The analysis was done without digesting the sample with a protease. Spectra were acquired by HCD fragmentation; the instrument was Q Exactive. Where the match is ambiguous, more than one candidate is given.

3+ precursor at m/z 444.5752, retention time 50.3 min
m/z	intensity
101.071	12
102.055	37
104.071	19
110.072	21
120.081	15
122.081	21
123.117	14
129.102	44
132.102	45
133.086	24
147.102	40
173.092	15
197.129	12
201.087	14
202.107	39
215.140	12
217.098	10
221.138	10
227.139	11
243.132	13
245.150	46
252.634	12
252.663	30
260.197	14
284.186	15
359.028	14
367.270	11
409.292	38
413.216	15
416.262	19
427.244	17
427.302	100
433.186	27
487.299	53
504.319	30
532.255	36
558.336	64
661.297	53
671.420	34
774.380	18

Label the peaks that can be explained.
132.10 = y1 +L | 416.26 = y3 +QR | 487.30 = y4 +A | 558.34 = y5 +A | 671.42 = y6 +L | 433.19 = b3 +REM(ox) | 217.10 = b3++ | 532.26 = b4 +V | 661.30 = b5 +E | 774.38 = b6 +L | 427.24 = int(AAQR) | 101.07 = imm. Q | 102.06 = imm. E

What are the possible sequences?
REM(ox)VELAAQRL - 0.99

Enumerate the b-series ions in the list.
b3, b4, b5 and b6.

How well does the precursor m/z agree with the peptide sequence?
Referenced to the computed m/z of 444.5748, the error is +0.8 ppm.

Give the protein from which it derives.
Cleavage and polyadenylation specificity factor subunit 3 (CPSF3, Q9UKF6), residues 666 to 676.

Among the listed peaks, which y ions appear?
y1, y3, y4, y5 and y6.